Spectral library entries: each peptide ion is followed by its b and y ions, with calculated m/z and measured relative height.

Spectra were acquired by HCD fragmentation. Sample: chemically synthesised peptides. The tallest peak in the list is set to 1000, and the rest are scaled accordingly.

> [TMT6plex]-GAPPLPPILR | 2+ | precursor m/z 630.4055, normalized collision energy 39
175.1190 400 (y1)
287.1917 340 (b1)
288.2030 50 (y2)
298.2000 60 (y5++)
358.2288 1000 (b2)
403.2683 20 (y7++)
451.7947 130 (y8++)
455.2816 150 (b3)
498.3398 50 (y4)
552.3343 20 (b4)
595.3926 290 (y5)
665.4184 770 (b5)
708.4767 30 (y6)
762.4711 10 (b6)
805.5294 200 (y7)
902.5822 680 (y8)
972.6080 40 (b8)
973.6193 90 (y9)
1085.6920 60 (b9)

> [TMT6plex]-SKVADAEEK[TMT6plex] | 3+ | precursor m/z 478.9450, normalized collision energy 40
376.2757 700 (y1)
445.2972 1000 (b2)
505.3183 470 (y2)
544.3656 340 (b3)
615.4027 70 (b4)
634.3609 210 (y3)
705.3980 150 (y4)
730.4297 140 (b5)
801.4668 20 (b6)
820.4250 130 (y5)

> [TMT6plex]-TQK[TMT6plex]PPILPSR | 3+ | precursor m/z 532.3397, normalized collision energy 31
175.1190 414 (y1)
331.2179 100 (b1)
341.7159 14 (y6++)
359.2037 114 (y3)
390.2423 86 (y7++)
408.7708 1000 (b3++)
457.2972 114 (b4++)
459.2765 71 (b2)
472.2878 86 (y4)
562.3656 628 (b6++)
568.8713 129 (y8++)
585.3719 14 (y5)
618.9077 929 (b7++)
632.9006 171 (y9++)
667.4340 29 (b8++)
682.4246 171 (y6)
710.9500 457 (b9++)
779.4774 614 (y7)
816.5344 57 (b3)
1236.8080 14 (b7)

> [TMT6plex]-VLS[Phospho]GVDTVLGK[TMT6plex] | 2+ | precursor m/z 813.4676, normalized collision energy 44
329.2386 1000 (b1)
376.2757 350 (y1)
433.2972 670 (y2)
442.3227 300 (b2)
546.3813 460 (y3)
645.4497 110 (y4)
746.4974 210 (y5)
861.5243 100 (y6)
1017.6142 20 (y8)

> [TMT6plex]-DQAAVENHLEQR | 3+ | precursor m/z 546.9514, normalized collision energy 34
175.1190 230 (y1)
273.1557 30 (y4++)
303.1775 790 (y2)
341.6852 660 (y5++)
345.1971 120 (b1)
398.7067 440 (y6++)
432.2201 560 (y3)
463.2279 170 (y7++)
473.2557 300 (b2)
512.7621 130 (y8++)
544.2928 660 (b3)
545.3042 1000 (y4)
547.7750 460 (b8++)
548.2807 280 (y9++)
583.7993 10 (y10++)
604.3171 110 (b9++)
615.3300 990 (b4)
647.8286 20 (y11++)
668.8384 190 (b10++)
682.3631 280 (y5)
714.3984 360 (b5)
732.8677 40 (b11++)
796.4060 240 (y6)
843.4410 250 (b6)
925.4486 200 (y7)
957.4839 240 (b7)
1024.5171 50 (y8)
1095.5542 20 (y9)

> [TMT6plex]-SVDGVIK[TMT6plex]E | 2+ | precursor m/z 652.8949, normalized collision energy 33
317.2022 250 (b1)
416.2707 180 (b2)
505.3183 210 (y2)
531.2976 1000 (b3)
579.3683 530 (b7++)
618.4024 260 (y3)
687.3875 280 (b5)
774.4922 890 (y5)
800.4716 140 (b6)
889.5192 230 (y6)
988.5876 140 (y7)

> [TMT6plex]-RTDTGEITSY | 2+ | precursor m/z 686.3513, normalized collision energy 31
182.0812 300 (y1)
269.1132 410 (y2)
370.1609 70 (y3)
380.7112 40 (b5++)
386.2713 40 (b1)
445.2325 1000 (b6++)
501.7745 440 (b7++)
552.2983 520 (b8++)
595.8144 340 (b9++)
602.3459 250 (b3)
703.3936 20 (b4)
760.4151 40 (b5)
770.3567 20 (y7)
889.4577 610 (b6)
1002.5417 200 (b7)
1103.5895 90 (b8)
1190.6215 30 (b9)

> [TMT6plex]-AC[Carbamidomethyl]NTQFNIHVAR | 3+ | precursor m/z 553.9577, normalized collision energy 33
175.1190 428 (y1)
241.6453 390 (y4++)
246.1561 312 (y2)
298.1874 130 (y5++)
301.2073 143 (b1)
345.2245 338 (y3)
355.2088 91 (y6++)
428.7430 247 (y7++)
461.2380 260 (b2)
482.2834 1000 (y4)
575.2809 532 (b3)
595.3674 377 (y5)
658.3244 182 (b9++)
676.3286 390 (b4)
709.4104 701 (y6)
804.3871 532 (b5)
856.4788 675 (y7)
951.4556 130 (b6)
984.5374 117 (y8)
1065.4985 143 (b7)

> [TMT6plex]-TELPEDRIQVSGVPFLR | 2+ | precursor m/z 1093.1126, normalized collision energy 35
175.1190 1000 (y1)
288.2030 120 (y2)
331.2179 210 (b1)
460.2605 790 (b2)
532.3242 410 (y4)
573.3445 810 (b3)
636.3828 980 (y11++)
693.8962 390 (y12++)
775.4461 160 (y7)
777.9199 200 (b12++)
799.4399 230 (b5)
806.9439 300 (y14++)
827.4541 350 (b13++)
863.4860 920 (y15++)
875.9805 170 (b14++)
914.4669 780 (b6)
928.0073 80 (y16++)
949.5147 230 (b15++)
1002.5731 250 (y9)
1006.0567 300 (b16++)
1115.6571 390 (y10)
1271.7583 460 (y11)
1386.7852 90 (y12)
1554.8325 100 (b12)
1653.9009 150 (b13)

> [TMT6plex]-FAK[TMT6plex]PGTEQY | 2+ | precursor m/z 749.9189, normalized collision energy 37
182.0812 180 (y1)
310.1397 90 (y2)
377.2386 1000 (b1)
439.1823 20 (y3)
448.2757 980 (b2)
451.7968 40 (b4++)
480.3076 260 (b5++)
530.8314 330 (b6++)
540.2300 10 (y4)
595.3527 840 (b7++)
659.3820 360 (b8++)
694.3043 720 (y6)
805.5336 350 (b3)
959.6078 50 (b5)
1051.5621 160 (y7)
1060.6555 30 (b6)
1122.5992 120 (y8)
1189.6981 50 (b7)

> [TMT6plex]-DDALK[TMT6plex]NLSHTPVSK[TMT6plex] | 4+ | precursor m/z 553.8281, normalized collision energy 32
330.2181 410 (y4++)
345.1971 16 (b1)
376.2757 115 (y1)
380.7419 98 (y5++)
460.2241 66 (b2)
463.3078 492 (y2)
484.9452 197 (b9+++)
501.3052 66 (b5++)
518.6277 508 (b10+++)
531.2612 33 (b3)
550.9787 16 (b11+++)
558.3267 180 (b6++)
562.3762 180 (y3)
584.0015 33 (b12+++)
614.8687 197 (b7++)
658.3847 705 (b8++)
659.4290 1000 (y4)
726.9142 295 (b9++)
760.4766 82 (y5)
777.4380 180 (b10++)

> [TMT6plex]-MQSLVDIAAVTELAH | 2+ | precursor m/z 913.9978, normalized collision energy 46
156.0768 850 (y1)
227.1139 210 (y2)
340.1979 30 (y3)
361.2107 210 (b1)
489.2693 230 (b2)
576.3013 410 (b3)
689.3854 410 (b4)
788.4538 170 (b5)
903.4807 1000 (b6)
1016.5648 110 (b7)
1087.6019 90 (b8)
1158.6390 40 (b9)

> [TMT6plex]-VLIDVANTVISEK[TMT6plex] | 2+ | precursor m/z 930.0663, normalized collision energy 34
329.2386 770 (b1)
376.2757 490 (y1)
442.3227 720 (b2)
505.3183 200 (y2)
555.4067 470 (b3)
592.3503 620 (y3)
670.4337 1000 (b4)
705.4344 370 (y4)
769.5021 390 (b5)
804.5028 160 (y5)
840.5392 290 (b6)
905.5505 160 (y6)
954.5822 120 (b7)
1019.5934 220 (y7)
1055.6299 140 (b8)
1090.6306 320 (y8)
1154.6982 130 (b9)
1189.6990 330 (y9)
1267.7823 140 (b10)
1304.7260 300 (y10)
1354.8143 30 (b11)
1417.8099 160 (y11)
1483.8569 30 (b12)
1530.8940 150 (y12)

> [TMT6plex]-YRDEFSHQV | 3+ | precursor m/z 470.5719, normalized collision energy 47
118.0863 220 (y1)
246.1448 10 (y2)
275.1710 140 (b2++)
332.6844 950 (b3++)
383.2037 940 (y3)
393.2336 280 (b1)
397.2057 1000 (b4++)
470.7399 150 (b5++)
509.2411 20 (y8++)
514.2560 150 (b6++)
549.3347 60 (b2)
664.3616 100 (b3)
793.4042 90 (b4)
940.4726 50 (b5)
1027.5046 30 (b6)